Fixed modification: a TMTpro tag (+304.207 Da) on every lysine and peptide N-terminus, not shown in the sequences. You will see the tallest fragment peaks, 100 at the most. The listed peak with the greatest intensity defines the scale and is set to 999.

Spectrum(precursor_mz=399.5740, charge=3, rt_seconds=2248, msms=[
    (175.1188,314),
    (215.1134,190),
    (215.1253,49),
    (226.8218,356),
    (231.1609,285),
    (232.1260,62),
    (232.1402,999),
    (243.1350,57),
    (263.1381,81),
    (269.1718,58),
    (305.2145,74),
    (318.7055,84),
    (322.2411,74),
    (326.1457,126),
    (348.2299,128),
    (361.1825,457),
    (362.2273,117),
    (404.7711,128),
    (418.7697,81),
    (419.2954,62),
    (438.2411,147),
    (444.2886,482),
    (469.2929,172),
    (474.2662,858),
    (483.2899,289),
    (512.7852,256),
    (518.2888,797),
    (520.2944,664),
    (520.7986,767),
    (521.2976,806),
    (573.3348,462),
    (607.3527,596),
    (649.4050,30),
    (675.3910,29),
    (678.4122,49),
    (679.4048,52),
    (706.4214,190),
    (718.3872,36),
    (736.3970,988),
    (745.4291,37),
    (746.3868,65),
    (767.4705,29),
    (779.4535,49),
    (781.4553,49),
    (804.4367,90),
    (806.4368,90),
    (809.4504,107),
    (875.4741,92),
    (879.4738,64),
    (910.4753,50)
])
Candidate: RYVIEGR (65%); or RYVLEGR (35%)
Ions assigned (first sequence):
232.1402 → y2
736.3970 → y6
474.2662 → y4
607.3527 → b2-NH3
573.3348 → y5
361.1825 → y3
175.1188 → y1
483.2899 → b5 2+
231.1609 → b1 2+
706.4214 → b3-NH3
215.1134 → y2-NH3
362.2273 → b3 2+
263.1381 → internal-YV
418.7697 → b4 2+
305.2145 → cleaved tag
243.1350 → internal-IE
718.3872 → y6-H2O

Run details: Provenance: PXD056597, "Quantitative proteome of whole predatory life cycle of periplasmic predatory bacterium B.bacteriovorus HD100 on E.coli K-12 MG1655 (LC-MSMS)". The origin of the sample is Bdellovibrio bacteriovorus HD100. The study measures the proteome of the predatory bacterium Bdellovibrio bacteriovorus HD100 across its whole predatory life cycle on Escherichia coli K-12 MG1655 prey, sampling from 15 min to 7 h after mixing, plus attack-phase predator and prey-only controls. Each biological replicate (five in total) was TMTpro 18-plex labelled with a pooled reference, then fractionated at high pH before LC-MS/MS. Recorded for this sample: strain: HD100 and K-12 MG1655; material: cell pellet; genotype: wild type; medium: Ca/HEPES buffer. The enzyme used for digestion was trypsin. The peptides were measured on Orbitrap Fusion Lumos.